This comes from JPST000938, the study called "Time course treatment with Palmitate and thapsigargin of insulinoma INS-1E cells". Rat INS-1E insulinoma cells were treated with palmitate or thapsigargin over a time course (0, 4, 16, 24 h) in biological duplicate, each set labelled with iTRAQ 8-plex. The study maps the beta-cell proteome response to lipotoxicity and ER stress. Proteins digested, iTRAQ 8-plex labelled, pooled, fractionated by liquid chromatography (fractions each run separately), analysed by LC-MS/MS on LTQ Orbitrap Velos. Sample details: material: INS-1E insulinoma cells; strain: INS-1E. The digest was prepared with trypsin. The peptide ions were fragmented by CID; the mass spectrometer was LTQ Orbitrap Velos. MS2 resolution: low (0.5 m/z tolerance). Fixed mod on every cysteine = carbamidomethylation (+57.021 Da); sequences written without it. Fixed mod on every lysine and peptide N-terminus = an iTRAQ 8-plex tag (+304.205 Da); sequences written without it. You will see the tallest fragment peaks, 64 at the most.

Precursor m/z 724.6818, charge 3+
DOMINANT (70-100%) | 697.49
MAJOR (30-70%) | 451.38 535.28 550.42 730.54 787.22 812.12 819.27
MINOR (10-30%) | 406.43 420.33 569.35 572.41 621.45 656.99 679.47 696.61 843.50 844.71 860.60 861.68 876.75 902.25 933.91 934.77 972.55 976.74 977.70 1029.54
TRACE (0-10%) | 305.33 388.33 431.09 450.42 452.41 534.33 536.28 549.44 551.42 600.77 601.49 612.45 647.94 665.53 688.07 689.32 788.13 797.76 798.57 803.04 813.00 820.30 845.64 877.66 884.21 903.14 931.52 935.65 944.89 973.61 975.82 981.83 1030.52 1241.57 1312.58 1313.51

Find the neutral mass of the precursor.
That works out to 2171.024 Da: (m/z − 1.00728) × 3.

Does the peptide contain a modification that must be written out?
Yes, it has oxidation on M11.

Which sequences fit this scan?
TYGGCEGPDAM(+15.99)YVK - 90%

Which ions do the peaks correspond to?
451.38: y1 | 550.42: y2 | 860.60: y4 | 931.52: y5 | 572.41: y7++ | 600.77: y8++ | 884.21: y13++ | 406.43: b1 | 569.35: b2 | 843.50: b5 | 972.55: b6 | 1029.54: b7 | 1241.57: b9 | 621.45: b9++ | 1312.58: b10 | 656.99: b10++ | 730.54: b11++ | 812.12: b12++ | 861.68: b13++ | 612.45: b9-H2O++ | 647.94: b10-H2O++ | 452.41: y1 isotope | 973.61: b6 isotope | 1030.52: b7 isotope | 1313.51: b10 isotope